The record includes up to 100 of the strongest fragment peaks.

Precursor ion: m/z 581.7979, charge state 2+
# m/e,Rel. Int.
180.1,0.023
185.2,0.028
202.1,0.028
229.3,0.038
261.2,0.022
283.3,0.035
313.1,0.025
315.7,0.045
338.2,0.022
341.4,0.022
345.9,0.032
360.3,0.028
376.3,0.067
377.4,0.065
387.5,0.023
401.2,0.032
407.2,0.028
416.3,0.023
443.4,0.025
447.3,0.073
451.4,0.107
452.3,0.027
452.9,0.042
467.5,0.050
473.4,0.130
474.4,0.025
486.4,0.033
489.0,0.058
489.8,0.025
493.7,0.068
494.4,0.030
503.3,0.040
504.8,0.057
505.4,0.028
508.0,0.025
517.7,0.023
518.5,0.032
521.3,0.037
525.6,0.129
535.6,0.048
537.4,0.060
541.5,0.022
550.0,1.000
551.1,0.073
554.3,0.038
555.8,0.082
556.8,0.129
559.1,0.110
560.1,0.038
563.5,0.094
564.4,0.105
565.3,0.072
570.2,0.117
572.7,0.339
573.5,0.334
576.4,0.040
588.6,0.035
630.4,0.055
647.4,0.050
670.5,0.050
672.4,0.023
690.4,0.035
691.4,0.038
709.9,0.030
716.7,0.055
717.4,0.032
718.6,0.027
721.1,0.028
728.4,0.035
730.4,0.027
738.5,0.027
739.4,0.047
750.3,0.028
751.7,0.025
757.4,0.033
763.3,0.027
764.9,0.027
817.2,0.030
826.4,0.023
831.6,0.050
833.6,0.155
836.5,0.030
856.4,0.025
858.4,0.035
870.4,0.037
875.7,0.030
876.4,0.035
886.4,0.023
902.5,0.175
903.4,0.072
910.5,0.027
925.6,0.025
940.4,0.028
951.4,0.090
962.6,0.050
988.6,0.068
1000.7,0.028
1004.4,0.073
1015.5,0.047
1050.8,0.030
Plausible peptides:
  IM[Oxidation]ADKDGGIAR (99%)
Theoretical neutral mass: 1161.5812 Da; Precursor mass error: +0.0 ppm; Matched intensity: 19%; Backbone bonds with an ion: 6 of 10; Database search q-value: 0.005; Order not shown by the fragments: K5-D6, G7-A10
Peak annotations: y5 (473.4) | y8 (831.6) | y9 (902.5) | y10++ (525.6) | b2 (261.2) | b4 (447.3) | b6 (690.4) | b10 (988.6) | b6-H2O (672.4) | b7-NH3 (730.4) | precursor-H2O++ (572.7) | y5 isotope (474.4) | y9 isotope (903.4)

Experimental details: Species in the dataset: Bathymodiolus thermophilus and Bathymodiolus azoricus. The sample: material: gill tissue. The protein sample was treated with trypsin for digestion. Fragments were measured at unit resolution, so match them within 0.5 m/z.